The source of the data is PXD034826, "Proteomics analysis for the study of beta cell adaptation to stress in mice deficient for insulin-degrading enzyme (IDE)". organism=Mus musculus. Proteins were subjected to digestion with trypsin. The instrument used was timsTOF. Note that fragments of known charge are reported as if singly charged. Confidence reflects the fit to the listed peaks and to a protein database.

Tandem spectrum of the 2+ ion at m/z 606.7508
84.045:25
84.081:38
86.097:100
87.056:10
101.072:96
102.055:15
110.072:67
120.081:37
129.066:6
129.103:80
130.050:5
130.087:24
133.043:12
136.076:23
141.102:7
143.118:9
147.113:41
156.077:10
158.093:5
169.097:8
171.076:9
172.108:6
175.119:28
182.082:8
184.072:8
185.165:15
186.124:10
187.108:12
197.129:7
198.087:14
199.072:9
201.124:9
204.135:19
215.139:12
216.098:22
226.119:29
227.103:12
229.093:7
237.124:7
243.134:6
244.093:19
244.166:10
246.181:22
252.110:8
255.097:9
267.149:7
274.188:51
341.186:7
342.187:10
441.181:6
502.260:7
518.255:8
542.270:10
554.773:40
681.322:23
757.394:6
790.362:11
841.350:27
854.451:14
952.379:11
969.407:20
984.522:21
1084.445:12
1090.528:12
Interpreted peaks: y1 (175.119), y2 (274.188), y4 (518.255), y5 (681.322), y6 (841.350), y7 (969.407), y8 (1084.445), b1 (129.066), b2 (244.093), y1-NH3 (158.093), y7-NH3 (952.379), a1 (101.072), a2 (216.098), immonium E-H2O (84.045), immonium E (102.055), immonium C(cam) (133.043), immonium Y (136.076)
Leading candidate: (+57.02)-ADQC(+57.02)YEDVR - likely
Precursor neutral mass: 1211.487 Da